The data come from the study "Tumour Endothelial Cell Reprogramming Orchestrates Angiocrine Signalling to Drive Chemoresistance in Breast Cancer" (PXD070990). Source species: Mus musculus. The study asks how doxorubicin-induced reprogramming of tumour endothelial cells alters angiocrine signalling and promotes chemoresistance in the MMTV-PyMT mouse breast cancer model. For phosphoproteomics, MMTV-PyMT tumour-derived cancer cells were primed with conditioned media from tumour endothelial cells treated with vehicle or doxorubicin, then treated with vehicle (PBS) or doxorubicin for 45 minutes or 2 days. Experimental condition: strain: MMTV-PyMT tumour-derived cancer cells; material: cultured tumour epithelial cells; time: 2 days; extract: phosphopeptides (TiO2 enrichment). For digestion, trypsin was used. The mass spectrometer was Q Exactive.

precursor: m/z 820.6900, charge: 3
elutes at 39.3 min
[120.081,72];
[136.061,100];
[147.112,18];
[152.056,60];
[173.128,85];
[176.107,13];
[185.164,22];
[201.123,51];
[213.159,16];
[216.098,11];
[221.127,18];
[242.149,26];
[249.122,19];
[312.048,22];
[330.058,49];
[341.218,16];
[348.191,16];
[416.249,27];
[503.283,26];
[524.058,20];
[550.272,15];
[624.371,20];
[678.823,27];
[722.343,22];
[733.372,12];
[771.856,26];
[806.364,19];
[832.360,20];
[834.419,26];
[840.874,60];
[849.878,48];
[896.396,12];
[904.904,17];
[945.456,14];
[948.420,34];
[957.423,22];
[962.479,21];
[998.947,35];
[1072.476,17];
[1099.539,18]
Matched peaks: 147.11 (y1 +K), 416.25 (y4 +PTA), 503.28 (y5 +S), 733.37 (y7 +TE), 834.42 (y8 +T), 962.48 (y9 +Q), 1099.54 (y10 +H), 550.27 (y10^2), 678.82 (y13^2 +GEA), 771.86 (y15^2 +GE), 201.12 (b2 +SL), 348.19 (b3 +F), 945.46 (y9-17), 806.36 (y16-98^2), 849.88 (y17-98^2), 957.42 (y19-98^2), 173.13 (a2), 216.10 (internal-SQ), 221.13 (internal-FT-28), 249.12 (internal-FT), 120.08 (imm(F))
Proposed sequence: SLFTSQSS(+79.97)GEGEAHQTTESPTAK
Confidence: strong, 85%
Other possibilities: SLFTSQS(+79.97)SGEGEAHQTTESPTAK (very weak, 10%)
PTMs: phosphorylation on S8
Molecular formula: C98H155N28O44P
Monoisotopic mass: 2459.0490 Da
Matched intensity: 50%
Bond coverage: 11 of 22
Protein: Inactive tyrosine-protein kinase PEAK1 (Peak1, Q69Z38)
Organism: Mus musculus
Stretches of unproven order: S1-L2, T4-S8, G9-E10, G11-A13, T17-E18, P20-A22